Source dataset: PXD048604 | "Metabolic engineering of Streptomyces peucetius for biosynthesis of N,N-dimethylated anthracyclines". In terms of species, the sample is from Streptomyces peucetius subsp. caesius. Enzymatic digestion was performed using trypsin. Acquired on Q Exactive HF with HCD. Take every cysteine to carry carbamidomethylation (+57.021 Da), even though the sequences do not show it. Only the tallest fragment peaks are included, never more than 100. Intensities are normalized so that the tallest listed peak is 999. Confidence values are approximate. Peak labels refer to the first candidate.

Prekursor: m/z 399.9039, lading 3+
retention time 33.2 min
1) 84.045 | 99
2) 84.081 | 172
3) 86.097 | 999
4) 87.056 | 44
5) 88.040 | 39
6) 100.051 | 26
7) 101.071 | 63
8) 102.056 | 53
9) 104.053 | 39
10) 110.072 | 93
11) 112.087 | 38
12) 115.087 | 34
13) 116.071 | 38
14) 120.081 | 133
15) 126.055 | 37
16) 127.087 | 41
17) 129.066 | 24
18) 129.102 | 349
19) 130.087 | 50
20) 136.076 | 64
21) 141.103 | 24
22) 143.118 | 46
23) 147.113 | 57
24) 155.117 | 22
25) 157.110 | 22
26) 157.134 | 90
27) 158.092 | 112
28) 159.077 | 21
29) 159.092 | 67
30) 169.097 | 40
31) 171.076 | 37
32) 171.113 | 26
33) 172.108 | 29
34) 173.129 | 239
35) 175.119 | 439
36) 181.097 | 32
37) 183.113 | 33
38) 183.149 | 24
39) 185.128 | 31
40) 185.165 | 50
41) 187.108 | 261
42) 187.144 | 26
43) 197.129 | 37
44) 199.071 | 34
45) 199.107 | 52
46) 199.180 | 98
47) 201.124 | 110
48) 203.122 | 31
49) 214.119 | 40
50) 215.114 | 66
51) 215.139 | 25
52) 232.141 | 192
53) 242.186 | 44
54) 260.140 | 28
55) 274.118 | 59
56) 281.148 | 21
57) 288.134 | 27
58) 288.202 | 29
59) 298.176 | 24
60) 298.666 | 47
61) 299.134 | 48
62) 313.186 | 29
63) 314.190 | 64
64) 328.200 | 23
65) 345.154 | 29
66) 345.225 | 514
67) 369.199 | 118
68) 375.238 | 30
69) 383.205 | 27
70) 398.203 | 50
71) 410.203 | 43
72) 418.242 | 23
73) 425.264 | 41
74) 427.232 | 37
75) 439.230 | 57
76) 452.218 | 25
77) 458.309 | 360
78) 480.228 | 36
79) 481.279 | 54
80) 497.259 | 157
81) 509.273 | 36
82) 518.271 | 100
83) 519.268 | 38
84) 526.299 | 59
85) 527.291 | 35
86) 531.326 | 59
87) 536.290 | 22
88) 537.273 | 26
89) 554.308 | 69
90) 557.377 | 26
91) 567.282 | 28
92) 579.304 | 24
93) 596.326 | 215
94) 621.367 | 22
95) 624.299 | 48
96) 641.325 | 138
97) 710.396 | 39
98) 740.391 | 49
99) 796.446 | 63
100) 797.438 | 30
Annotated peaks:
ion	m/z
y(1) +R	175.12
y(2) +G	232.14
y(3) +I	345.23
y(4) +L	458.31
y(5) +V	557.38
b(6)	641.33
b(7) +V	740.39
y(1)-H2O	157.11
y(1)-NH3	158.09
y(2)-NH3	215.11
y(3)-NH3	328.20
b(5)-H2O	509.27
b(6)-NH3	624.30
b(8)-H2O++	418.24
a(1)	88.04
a(2)	187.11
int. IG-CO	143.12
int. IG	171.11
int. NV	214.12
int. PSN	299.13
int. KPS	313.19
int. PSNV	398.20
int. KPSN	427.23
imm(K-NH3)	84.08
imm(L/I)	86.10
imm(N)	87.06
imm(R-NH3)	112.09
Best match: DVKPSNVLIGR (confidence 0.99)
PTMs: none
Elemental formula: C52H92N16O16
Precursor mass error: +1.8 ppm
Share of listed intensity explained: 48%
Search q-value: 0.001
Protein: non-specific serine/threonine protein kinase (OGH68_21790, A0ABY6I9Z1)
Species: Streptomyces peucetius
Measured neutral mass: 1196.690 Da